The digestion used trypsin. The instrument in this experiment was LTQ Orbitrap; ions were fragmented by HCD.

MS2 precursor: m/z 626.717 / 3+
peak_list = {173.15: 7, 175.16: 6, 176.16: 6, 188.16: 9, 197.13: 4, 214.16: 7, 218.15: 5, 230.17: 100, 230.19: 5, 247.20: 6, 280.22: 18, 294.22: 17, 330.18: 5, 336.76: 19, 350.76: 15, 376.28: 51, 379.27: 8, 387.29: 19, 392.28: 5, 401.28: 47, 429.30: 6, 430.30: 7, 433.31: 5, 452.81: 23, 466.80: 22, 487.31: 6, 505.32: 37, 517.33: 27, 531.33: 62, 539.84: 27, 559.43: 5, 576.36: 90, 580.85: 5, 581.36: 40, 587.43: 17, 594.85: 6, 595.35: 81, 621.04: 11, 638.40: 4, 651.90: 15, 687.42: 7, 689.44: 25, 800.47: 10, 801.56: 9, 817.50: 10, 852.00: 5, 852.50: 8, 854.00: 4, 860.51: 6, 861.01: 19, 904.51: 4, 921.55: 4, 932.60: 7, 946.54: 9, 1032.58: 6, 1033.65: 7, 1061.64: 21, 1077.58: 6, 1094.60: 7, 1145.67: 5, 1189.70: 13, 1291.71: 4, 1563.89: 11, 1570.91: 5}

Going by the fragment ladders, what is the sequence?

For the precursor at m/z 626.717 in charge state 3+, the neutral mass is 1877.129 Da.

Take water plus a proton (19.018) as the start and read the y series from the C-terminus:
y1 376.28: +357.26 = K(+229.16)
y2 505.32: +129.04 = E
y3 576.36: +71.04 = A
y4 689.44: +113.08 = L/I
y5 817.50: +128.06 = Q
y6 946.54: +129.04 = E
y7 1077.58: +131.04 = M
y9 1291.71: +214.13 = a gap (could be L/I + T, in either order)
Step from the last y ion to MH+: 586.43 = K(+229.16) with the terminal +229.16

With a proton (1.007) as the starting point, the b ladder from the N-terminus reads:
b1 587.43: +586.42 = K(+229.16) with the terminal +229.16
b3 801.56: +214.13 = a gap (could be L/I + T, in either order)
b4 932.60: +131.04 = M
b5 1061.64: +129.04 = E
b6 1189.70: +128.06 = Q

Putting the steps together: [TMT6plex]-K[TMT6plex]{214.13}MEQLAEK[TMT6plex]. This is not a full sequence. I and L are not distinguished.

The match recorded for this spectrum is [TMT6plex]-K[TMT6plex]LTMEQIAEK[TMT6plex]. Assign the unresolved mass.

- LT: calculated 214.132, observed 214.13
Total: 1877.126 Da calculated, 1877.129 Da from the precursor.

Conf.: 0.99
Labelled peaks: 376.28 y1 | 505.32 y2 | 576.36 y3 | 689.44 y4 | 817.50 y5 | 946.54 y6 | 1077.58 y7 | 1291.71 y9 | 587.43 b1 | 294.22 b1++ | 350.76 b2++ | 801.56 b3 | 401.28 b3++ | 932.60 b4 | 466.80 b4++ | 1061.64 b5 | 531.33 b5++ | 1189.70 b6 | 595.35 b6++ | 651.90 b7++ | 687.42 b8++ | 487.31 y2-H2O | 800.47 y5-NH3 | 392.28 b3-H2O++ | 559.43 a1 | 1033.65 a5 | 621.04 precursor-NH3+++ | 230.17 whole tag